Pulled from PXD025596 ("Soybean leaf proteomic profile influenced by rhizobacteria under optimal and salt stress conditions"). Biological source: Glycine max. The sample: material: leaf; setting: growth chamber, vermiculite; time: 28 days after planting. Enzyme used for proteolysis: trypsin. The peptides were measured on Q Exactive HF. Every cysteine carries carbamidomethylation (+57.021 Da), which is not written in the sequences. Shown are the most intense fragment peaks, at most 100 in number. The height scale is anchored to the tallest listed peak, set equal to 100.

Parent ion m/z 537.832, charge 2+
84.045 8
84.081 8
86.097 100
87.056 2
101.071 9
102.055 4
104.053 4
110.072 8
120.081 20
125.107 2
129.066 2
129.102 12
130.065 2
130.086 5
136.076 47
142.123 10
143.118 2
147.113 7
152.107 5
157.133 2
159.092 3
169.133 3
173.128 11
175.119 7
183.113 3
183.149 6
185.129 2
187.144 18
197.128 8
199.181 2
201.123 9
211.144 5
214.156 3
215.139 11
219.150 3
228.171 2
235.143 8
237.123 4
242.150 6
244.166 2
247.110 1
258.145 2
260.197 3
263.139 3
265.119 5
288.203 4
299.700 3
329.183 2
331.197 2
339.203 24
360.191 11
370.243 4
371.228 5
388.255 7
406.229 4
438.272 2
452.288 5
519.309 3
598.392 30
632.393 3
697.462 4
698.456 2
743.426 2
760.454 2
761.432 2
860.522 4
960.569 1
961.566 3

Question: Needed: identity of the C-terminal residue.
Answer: K = lysine.

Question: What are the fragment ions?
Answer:
147.113 y1 +K
260.197 y2 +I
388.255 y3 +Q
598.392 y5 +PI
299.700 y5 2+
697.462 y6 +V
860.522 y7 +Y
961.566 y8 +T
215.139 b2 +LT
129.102 y1-H2O
130.086 y1-NH3
370.243 y3-H2O
371.228 y3-NH3
197.128 b2-H2O
360.191 b3-H2O
187.144 a2
183.149 internal PI-CO
211.144 internal PI
214.156 internal IQ-CO
235.143 internal YV-CO
237.123 internal TY-CO
242.150 internal IQ
247.110 internal TY-H2O
263.139 internal YV
265.119 internal TY
339.203 internal PIQ
438.272 internal VPIQ
452.288 internal PIQI
84.045 imm. Q-NH3
84.081 imm. K-NH3
86.097 imm. L/I
101.071 imm. Q
136.076 imm. Y

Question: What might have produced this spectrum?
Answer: {"LTYVPIQIK": 0.98}

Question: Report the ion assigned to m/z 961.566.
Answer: m/z 961.566 is y8: the last 8 residues (TYVPIQIK), charge 1+.